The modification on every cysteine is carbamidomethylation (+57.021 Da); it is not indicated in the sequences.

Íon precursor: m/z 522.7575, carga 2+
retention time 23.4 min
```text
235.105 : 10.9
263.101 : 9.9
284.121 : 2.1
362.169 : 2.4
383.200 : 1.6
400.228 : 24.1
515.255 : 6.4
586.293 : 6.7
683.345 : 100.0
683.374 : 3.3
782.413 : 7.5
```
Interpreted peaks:
- 400.228: y3+ +PQR
- 515.255: y4+ +D
- 586.293: y5+ +A
- 683.345: y6+ +P
- 782.413: y7+ +V
- 263.101: b2+ +DF
- 362.169: b3+ +V
- 383.200: y3-NH3+
- 235.105: a2+
- 284.121: internal PAD
Rank 1: DFVPADPQR
How sure: near certain, 99%
Other candidates: none found
Modified residues: none
Formula: C46H69N13O15
Monoisotopic mass: 1043.5036 Da
Protein: Cysteine--tRNA ligase (cysS, B8GZS3)
Neutral mass: 1043.500 Da
Order not fixed by the main ion series: D1-F2, P7-R9

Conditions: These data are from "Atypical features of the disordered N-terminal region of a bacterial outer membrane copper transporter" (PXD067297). organism=Caulobacter vibrioides NA1000. Sample conditions: strain: NA1000; medium: PYE. The enzyme used for digestion was trypsin. For these measurements the instrument was timsTOF Pro.